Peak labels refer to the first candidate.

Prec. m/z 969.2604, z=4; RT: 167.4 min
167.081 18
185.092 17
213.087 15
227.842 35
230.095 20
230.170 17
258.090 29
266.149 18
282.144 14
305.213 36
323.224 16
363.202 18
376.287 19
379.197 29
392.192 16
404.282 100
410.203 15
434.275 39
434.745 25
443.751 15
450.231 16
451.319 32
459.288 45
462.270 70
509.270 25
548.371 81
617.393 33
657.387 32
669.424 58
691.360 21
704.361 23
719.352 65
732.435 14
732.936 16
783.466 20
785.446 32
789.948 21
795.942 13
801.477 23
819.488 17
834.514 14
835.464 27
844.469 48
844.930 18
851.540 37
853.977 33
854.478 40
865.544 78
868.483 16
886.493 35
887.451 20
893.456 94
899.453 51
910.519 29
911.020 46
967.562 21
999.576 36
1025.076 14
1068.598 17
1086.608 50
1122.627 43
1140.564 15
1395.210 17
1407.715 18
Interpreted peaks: b8 1086.608, y13++ isotope 911.020, b2 459.288, y12++ isotope 854.478, y4 851.540, b7 999.576, tag ion 305.213, b6 886.493, y12++ 853.977, y1 451.319, b5 785.446, b4 657.387, y13++ 910.519, y11++ 789.948, b8-H2O 1068.598, y10++ isotope 732.936, b6-H2O 868.483, y4-NH3 834.514, y10++ 732.435
Top hit: (+304.21)-PGPTQTLSPN(+0.98)GENNNDIIQDNNGTIIPFRK(+304.21), probability 45%; else (+304.21)-PGPTQTLSPNGEN(+0.98)NNDIIQDNNGTIIPFRK(+304.21), probability 15%; else (+304.21)-PGPTQTLSPNGENNN(+0.98)DIIQDNNGTIIPFRK(+304.21), probability 10%; else (+304.21)-PGPTQTLSPNGENN(+0.98)NDIIQDNNGTIIPFRK(+304.21), probability 10%; else something else, probability 20%
Localization is not certain.
Source protein: Microtubule-associated protein RP/EB family member 2 (MAPRE2, Q15555); Position in protein: 2-31; Species: Homo sapiens

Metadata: Sampled organism(s): Homo sapiens. The sample: method: TMTpro 18-plex, Orbitrap HCD MS2. Proteins were digested with trypsin. The experiment used HCD for fragmentation.